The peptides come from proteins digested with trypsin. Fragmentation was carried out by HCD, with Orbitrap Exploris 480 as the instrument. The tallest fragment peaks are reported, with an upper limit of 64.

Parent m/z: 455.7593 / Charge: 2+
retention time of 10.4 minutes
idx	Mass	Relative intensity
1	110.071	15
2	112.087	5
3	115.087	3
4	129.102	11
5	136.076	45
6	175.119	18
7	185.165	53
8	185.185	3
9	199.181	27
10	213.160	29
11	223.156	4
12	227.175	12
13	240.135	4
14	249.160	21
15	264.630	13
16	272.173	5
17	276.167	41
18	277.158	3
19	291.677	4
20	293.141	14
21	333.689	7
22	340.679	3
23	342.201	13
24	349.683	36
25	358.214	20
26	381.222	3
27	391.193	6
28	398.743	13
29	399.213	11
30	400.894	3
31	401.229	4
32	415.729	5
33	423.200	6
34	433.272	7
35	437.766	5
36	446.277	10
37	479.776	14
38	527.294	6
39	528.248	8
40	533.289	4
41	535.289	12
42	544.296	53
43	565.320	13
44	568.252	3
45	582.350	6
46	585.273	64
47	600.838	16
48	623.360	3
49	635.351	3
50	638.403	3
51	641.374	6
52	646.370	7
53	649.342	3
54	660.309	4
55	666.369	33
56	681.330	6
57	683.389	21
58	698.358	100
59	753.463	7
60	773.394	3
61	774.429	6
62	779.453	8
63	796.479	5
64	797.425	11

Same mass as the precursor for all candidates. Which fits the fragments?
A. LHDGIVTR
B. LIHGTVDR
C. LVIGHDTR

C, LVIGHDTR.

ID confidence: secure, 99%
Ions assigned:
  175.119 y1
  276.167 y2
  391.193 y3
  528.248 y4
  264.630 y4++
  585.273 y5
  293.141 y5++
  698.358 y6
  349.683 y6++
  797.425 y7
  399.213 y7++
  213.160 b2
  635.351 b6
  568.252 y5-NH3
  681.330 y6-NH3
  340.679 y6-H2O++
  185.165 a2
  423.200 IGHD internal
  110.071 Imm-H
  112.087 Imm-R-NH3